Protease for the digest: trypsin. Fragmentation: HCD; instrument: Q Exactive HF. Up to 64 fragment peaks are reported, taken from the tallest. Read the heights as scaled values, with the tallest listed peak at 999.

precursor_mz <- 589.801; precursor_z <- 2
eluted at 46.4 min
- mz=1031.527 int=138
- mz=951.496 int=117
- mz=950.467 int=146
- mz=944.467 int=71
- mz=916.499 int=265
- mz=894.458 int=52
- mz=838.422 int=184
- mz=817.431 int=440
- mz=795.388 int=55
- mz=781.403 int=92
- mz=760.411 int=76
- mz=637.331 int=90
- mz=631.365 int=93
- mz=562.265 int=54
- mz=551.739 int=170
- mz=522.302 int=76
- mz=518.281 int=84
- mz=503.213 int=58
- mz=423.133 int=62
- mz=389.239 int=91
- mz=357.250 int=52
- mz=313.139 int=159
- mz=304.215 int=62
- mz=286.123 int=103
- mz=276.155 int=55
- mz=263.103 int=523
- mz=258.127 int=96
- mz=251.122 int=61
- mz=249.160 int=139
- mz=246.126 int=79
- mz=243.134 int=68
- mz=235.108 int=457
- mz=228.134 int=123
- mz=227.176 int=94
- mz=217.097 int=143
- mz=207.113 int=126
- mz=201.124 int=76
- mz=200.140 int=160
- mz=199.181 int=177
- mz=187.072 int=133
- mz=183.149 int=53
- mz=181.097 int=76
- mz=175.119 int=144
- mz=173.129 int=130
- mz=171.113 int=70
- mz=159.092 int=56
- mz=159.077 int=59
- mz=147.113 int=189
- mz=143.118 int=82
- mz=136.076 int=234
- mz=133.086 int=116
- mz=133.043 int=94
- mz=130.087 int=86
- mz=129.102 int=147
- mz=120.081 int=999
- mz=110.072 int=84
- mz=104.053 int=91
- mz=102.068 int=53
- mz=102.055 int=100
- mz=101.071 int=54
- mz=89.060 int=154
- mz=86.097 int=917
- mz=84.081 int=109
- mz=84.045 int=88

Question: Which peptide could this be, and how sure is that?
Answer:
- FDVGEIELEK (99%)

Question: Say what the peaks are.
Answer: 84.05 [immonium E-H2O] | 84.08 [immonium K-NH3] | 86.10 [immonium L/I] | 102.06 [immonium E] | 120.08 [immonium F] | 129.10 [y1-H2O] | 130.09 [y1-NH3] | 147.11 [y1] | 159.08 [int GE-CO] | 187.07 [int GE] | 235.11 [a2] | 243.13 [int EI] | 263.10 [b2] | 276.16 [y2] | 389.24 [y3] | 518.28 [y4] | 631.37 [y5] | 760.41 [y6] | 817.43 [y7] | 916.50 [y8] | 1031.53 [y9]

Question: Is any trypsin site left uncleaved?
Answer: It has none.

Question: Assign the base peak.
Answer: Peak m/z 120.081 -> immonium F: the immonium ion of phenylalanine.

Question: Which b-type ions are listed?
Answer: b2.

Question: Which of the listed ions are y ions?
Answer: y1, y2, y3, y4, y5, y6, y7, y8 and y9.